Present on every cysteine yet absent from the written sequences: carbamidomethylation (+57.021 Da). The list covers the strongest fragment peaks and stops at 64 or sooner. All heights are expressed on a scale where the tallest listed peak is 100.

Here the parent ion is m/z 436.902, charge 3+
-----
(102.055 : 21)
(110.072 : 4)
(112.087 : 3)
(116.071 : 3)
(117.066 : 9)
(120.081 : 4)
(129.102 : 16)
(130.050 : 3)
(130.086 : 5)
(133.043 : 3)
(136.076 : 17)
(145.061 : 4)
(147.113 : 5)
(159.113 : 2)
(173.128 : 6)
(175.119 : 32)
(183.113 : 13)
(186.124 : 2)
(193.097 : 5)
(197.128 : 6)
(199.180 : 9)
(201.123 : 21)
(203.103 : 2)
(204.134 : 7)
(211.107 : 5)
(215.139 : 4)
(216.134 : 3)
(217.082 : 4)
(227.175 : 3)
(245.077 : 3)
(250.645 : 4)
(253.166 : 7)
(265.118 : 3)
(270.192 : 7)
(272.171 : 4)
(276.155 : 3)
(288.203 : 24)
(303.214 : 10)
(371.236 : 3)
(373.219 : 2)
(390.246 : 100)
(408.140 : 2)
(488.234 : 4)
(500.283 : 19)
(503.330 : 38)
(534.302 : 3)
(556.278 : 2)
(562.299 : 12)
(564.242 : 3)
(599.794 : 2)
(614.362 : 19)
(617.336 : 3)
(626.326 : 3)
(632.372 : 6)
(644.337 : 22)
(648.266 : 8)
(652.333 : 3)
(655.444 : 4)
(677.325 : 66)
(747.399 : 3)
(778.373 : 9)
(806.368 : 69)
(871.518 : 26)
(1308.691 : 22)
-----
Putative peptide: IRYEDEISKR
Posterior probability: 99%
Mods: none
Calculated mass: 1307.6834 Da
Bonds covered: 7 of 9
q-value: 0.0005
Order not shown by the fragments: I1-R2, Y3-E4
Fragment matches: y(3)+ = 390.246 | b(6)+ = 806.368 | b(5)+ = 677.325 | y(4)+ = 503.330 | y(1)+ = 175.119 | prec+ = 1308.691 | immonium E = 102.055 | int. IS = 201.123 | y(5)-H2O+ = 614.362 | immonium Y = 136.076 | int. IS-H2O = 183.113 | b(4)+ = 562.299 | y(2)+ = 303.214 | a(6)+ = 778.373 | b(2)+ = 270.192 | b(2)-NH3+ = 253.166 | y(5)+ = 632.372 | int. IS-CO = 173.128 | int. ED-CO = 217.082 | y(6)+ = 747.399 | int. SK = 216.134 | int. ED = 245.077 | a(4)+ = 534.302 | immonium R-NH3 = 112.087 | int. RYED = 564.242 | y(3)-NH3+ = 373.219 | int. YED = 408.140

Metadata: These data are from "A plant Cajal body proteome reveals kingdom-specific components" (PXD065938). Derived from Nicotiana benthamiana. Recorded for this sample: material: leaf; extract: streptavidin-enriched biotinylated proteins; treatment: biotin labelling; method: Q Exactive HF, top7; pooled peak list. The proteins had been digested by trypsin. The peak lists were processed by MaxQuant, which moves fragments of known charge to their 1+ m/z.